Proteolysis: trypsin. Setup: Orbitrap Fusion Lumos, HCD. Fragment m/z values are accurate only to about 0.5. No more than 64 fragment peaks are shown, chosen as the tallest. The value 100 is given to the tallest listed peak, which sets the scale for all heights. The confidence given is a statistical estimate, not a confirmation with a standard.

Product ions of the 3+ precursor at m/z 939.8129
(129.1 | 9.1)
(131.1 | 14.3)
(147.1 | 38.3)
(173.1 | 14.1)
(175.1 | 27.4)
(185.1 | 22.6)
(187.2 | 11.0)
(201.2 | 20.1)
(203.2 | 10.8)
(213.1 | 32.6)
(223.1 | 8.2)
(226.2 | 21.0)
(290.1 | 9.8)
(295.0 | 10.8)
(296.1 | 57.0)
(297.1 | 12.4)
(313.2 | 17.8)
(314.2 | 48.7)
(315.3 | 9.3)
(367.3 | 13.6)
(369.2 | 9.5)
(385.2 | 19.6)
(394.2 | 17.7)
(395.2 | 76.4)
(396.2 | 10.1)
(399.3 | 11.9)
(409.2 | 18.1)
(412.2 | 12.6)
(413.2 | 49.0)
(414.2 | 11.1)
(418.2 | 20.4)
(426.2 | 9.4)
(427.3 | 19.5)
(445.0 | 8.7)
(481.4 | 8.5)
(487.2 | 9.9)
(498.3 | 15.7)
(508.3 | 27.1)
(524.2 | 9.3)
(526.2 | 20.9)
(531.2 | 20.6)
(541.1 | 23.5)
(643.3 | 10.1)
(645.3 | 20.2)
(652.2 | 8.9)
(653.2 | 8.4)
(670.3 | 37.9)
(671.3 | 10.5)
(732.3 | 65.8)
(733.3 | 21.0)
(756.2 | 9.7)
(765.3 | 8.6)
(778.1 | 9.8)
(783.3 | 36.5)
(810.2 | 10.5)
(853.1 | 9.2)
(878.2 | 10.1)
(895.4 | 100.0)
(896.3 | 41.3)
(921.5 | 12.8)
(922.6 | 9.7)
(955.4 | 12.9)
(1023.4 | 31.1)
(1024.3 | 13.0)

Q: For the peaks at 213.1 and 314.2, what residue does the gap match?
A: The gap amounts to 101.1; the matching residue is threonine (T) at residue mass 101.0.

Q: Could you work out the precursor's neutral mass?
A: Mass (neutral) 2816.417 Da, computed as (m/z − 1.00728) × 3.

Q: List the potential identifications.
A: VLTVIPQSVEEIGDTNVQYSNLQDR [0.99]

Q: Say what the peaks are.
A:
175.1,y1
185.1,a2
213.1,b2
290.1,y2
296.1,b3-H2O
314.2,b3
385.2,a4
395.2,b4-H2O
396.2,b4-H2O 13C
413.2,b4
414.2,b4 13C
418.2,y3
498.3,a5
508.3,b5-H2O
526.2,b5
531.2,y4
645.3,y5
732.3,y6
733.3,y6 13C
895.4,y7
896.3,y7 13C
1023.4,y8
1024.3,y8 13C

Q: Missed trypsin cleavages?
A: The peptide contains none.